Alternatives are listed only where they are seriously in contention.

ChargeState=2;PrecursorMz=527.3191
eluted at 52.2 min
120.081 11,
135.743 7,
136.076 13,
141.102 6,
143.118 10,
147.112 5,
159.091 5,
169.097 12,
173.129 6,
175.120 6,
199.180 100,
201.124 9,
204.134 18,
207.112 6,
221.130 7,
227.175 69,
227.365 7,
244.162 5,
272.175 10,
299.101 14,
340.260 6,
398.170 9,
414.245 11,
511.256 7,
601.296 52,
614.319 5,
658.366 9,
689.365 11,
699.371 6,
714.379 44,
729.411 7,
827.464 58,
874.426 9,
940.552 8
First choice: LLLPTPSQGK
Match confidence: 0.99
Alternatives: none
Modifications: none
Formula: C48H84N12O14
Theoretical neutral mass: 1052.6230 Da
Backbone bonds with an ion: 5 of 9
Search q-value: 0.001
From protein: Isoform 2 of Centromere protein M (CENPM, Q9NSP4-2)
Position in protein: 110-119
Precursor neutral mass: 1052.624 Da
Order not fixed by the main ion series: P4-Q8
Annotation: 147.112 y(1), 199.180 a(2), 204.134 y(2), 227.175 b(2), 340.260 b(3), 714.379 y(7), 827.464 y(8), 940.552 y(9)

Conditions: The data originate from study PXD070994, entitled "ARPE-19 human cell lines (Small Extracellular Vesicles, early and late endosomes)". Biological source: Homo sapiens. Recorded for this sample: strain: ARPE-19; material: late endosomes; genotype: wild type. The proteins had been digested by trypsin. What were the spectra measured on? Q Exactive HF.